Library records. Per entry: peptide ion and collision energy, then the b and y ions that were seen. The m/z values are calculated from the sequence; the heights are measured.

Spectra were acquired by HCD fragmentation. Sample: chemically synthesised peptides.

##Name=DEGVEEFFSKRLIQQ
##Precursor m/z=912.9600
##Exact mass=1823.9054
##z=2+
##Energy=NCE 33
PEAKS
147.0764   11.63 [y1]
245.0768   37.62 [b2]
275.1350   9.05 [y2]
302.0983   100.00 [b3]
388.2191   1.47 [y3]
401.1667   23.32 [b4]
501.3031   0.90 [y4]
510.3035   1.61 [y8 2+]
530.2093   11.67 [b5]
583.8376   6.68 [y9 2+]
648.3589   9.58 [y10 2+]
657.4042   17.41 [y5]
659.2519   10.24 [b6]
662.8120   6.28 [b11 2+]
712.8802   19.29 [y11 2+]
719.3541   3.54 [b12 2+]
762.4145   9.18 [y12 2+]
775.8961   3.96 [b13 2+]
785.4992   10.55 [y6]
790.9252   20.37 [y13 2+]
806.3203   4.51 [b7]
839.9254   7.87 [b14 2+]
855.4465   15.45 [y14 2+]
872.5312   33.20 [y7]
953.3887   1.45 [b8]
1019.5997   34.72 [y8]
1166.6681   27.32 [y9]
1295.7107   18.27 [y10]
1324.6168   1.85 [b11]
1424.7533   19.31 [y11]
1437.7009   1.16 [b12]
1550.7849   1.63 [b13]
//

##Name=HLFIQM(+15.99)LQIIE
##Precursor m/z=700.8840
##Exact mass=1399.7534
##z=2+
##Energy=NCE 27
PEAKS
148.0604   18.41 [y1]
261.1445   42.11 [y2]
393.7020   62.50 [b6 2+]
450.2440   45.14 [b7 2+]
511.3027   20.47 [b4]
514.2733   49.19 [b8 2+]
570.8154   53.96 [b9 2+]
639.3613   25.07 [b5]
899.4808   37.26 [b7]
1027.5393   100.00 [b8]
1140.6234   99.32 [b9]
//

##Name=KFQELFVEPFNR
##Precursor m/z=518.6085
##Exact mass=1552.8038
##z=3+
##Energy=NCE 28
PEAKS
175.1190   3.23 [y1]
218.6188   0.55 [y3 2+]
267.1396   34.94 [b4 2+]
267.1452   34.94 [y4 2+]
289.1619   6.32 [y2]
323.6816   1.24 [b5 2+]
381.2007   0.90 [y6 2+]
397.2158   2.43 [b6 2+]
404.2292   1.05 [b3]
436.2303   7.51 [y3]
446.7500   0.90 [b7 2+]
454.7349   2.05 [y7 2+]
511.2713   0.74 [b8 2+]
511.2769   0.74 [y8 2+]
533.2719   100.00 [b4]
533.2831   100.00 [y4]
646.3559   24.87 [b5]
662.3256   26.42 [y5]
761.3940   12.79 [y6]
793.4243   39.84 [b6]
892.4927   21.36 [b7]
908.4625   3.70 [y7]
1021.5353   4.60 [b8]
1021.5466   4.60 [y8]
//

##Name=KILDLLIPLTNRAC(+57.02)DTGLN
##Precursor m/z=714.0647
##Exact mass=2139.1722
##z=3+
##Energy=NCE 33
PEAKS
133.0608   100.00 [y1]
242.1863   6.59 [b2]
246.1448   10.21 [y2]
303.1663   2.66 [y3]
355.2704   5.32 [b3]
470.2973   11.43 [b4]
583.3813   15.77 [b5]
666.3223   1.86 [y12 2+]
696.4655   40.89 [b6]
809.5495   40.53 [b7]
948.0246   10.19 [b17 2+]
1004.5666   4.02 [b18 2+]
1121.5004   2.70 [y10]
1331.6372   2.75 [y12]
//

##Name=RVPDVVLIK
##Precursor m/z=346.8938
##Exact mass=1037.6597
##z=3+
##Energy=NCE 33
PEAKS
147.1128   69.29 [y1]
187.1441   9.16 [y3 2+]
256.1768   27.76 [b2]
260.1969   27.47 [y2]
373.2809   10.86 [y3]
468.2565   100.00 [b4]
472.3493   7.62 [y4]
567.3250   17.47 [b5]
666.3933   5.21 [b6]
//

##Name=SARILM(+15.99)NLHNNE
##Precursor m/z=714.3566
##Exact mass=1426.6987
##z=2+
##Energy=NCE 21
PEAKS
148.0604   6.59 [y1]
376.1463   37.87 [y3]
513.2052   39.45 [y4]
526.7871   27.20 [b9 2+]
541.3456   13.01 [b5]
583.8086   87.60 [b10 2+]
635.3221   8.69 [y10 2+]
640.8300   100.00 [b11 2+]
688.3810   9.47 [b6]
740.3322   6.66 [y6]
802.4240   9.75 [b7]
887.3676   8.39 [y7]
915.5081   49.34 [b8]
1052.5670   48.54 [b9]
//

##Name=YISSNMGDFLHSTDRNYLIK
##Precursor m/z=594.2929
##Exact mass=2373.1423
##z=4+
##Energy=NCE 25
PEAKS
147.1128   3.93 [y1]
187.1441   0.63 [y3 2+]
260.1969   1.18 [y2]
277.1547   24.51 [b2]
364.1867   2.76 [b3]
403.7478   1.65 [y6 2+]
416.2228   1.28 [y10 3+]
502.9403   2.02 [y12 3+]
541.2826   0.55 [y13 3+]
555.3011   3.02 [y9 2+]
560.2898   3.79 [y14 3+]
565.2617   0.58 [b5]
575.5947   1.28 [b15 3+]
603.9699   5.31 [y15 3+]
623.8306   6.82 [y10 2+]
641.9843   18.26 [y16 3+]
670.9949   12.03 [y17 3+]
680.3726   4.44 [y11 2+]
700.0056   100.00 [y18 3+]
737.7003   5.94 [y19 3+]
753.9068   8.46 [y12 2+]
811.4203   5.98 [y13 2+]
839.9310   47.71 [y14 2+]
868.3505   0.53 [b8]
905.4512   15.62 [y15 2+]
919.9100   1.82 [b16 2+]
962.4727   13.51 [y16 2+]
1005.9887   2.98 [y17 2+]
1049.5048   1.89 [y18 2+]
//